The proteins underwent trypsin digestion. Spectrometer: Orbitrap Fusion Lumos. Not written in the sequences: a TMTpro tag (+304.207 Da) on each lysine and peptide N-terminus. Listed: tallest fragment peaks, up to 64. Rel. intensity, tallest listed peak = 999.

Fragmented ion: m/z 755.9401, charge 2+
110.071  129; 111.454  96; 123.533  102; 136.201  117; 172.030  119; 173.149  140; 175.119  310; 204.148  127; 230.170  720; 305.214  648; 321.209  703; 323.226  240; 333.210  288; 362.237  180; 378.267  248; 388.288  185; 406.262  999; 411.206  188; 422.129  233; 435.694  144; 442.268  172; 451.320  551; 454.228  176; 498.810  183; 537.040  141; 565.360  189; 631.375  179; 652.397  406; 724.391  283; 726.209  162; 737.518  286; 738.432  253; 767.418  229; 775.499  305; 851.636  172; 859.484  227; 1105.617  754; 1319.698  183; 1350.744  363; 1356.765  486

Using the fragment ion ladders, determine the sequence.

The precursor has m/z 755.9401 and charge 2+, which gives a neutral mass of 1509.866 Da.

The y ladder begins at 19.018 (water plus a proton) and is read from the C-terminus:
y1 451.320: +432.302 = K(+304.21)
y2 565.360: +114.040 = N
y3 652.397: +87.037 = S
y4 767.418: +115.021 = D
y ion 1105.617: +338.199 = an open gap
From the end of the y ladder to the whole peptide (MH+): 405.26 = T with the terminal +304.21

b series, reading in from the N-terminus, initial value a proton (1.007):
b1 406.262: +405.255 = T with the terminal +304.21
b3 631.375: +225.113 = perhaps P + Q (order unknown)
b5 859.484: +228.109 = perhaps D + L/I, or E + V, or M + P (order unknown)
How far from the last b ion to MH+ minus water? 633.38 = an open gap

The complement of y 767.418 lies 113.09 from b 631.375: L/I

What the steps support is T[225.113 Da]LDSNK; they leave the rest open. L = Leu or Ile.

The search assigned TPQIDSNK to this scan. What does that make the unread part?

225.113 Da is PQ, whose residues add up to 225.111.
Total: 1509.865 Da calculated, 1509.866 Da from the precursor.

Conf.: 0.99
Annotated peaks:
451.320	y1 +K
565.360	y2 +N
652.397	y3 +S
767.418	y4 +D
1105.617	y7 +PQI
406.262	b1 +T
631.375	b3 +PQ
859.484	b5 +ID
378.267	a1
454.228	int PQID
305.214	cleaved tag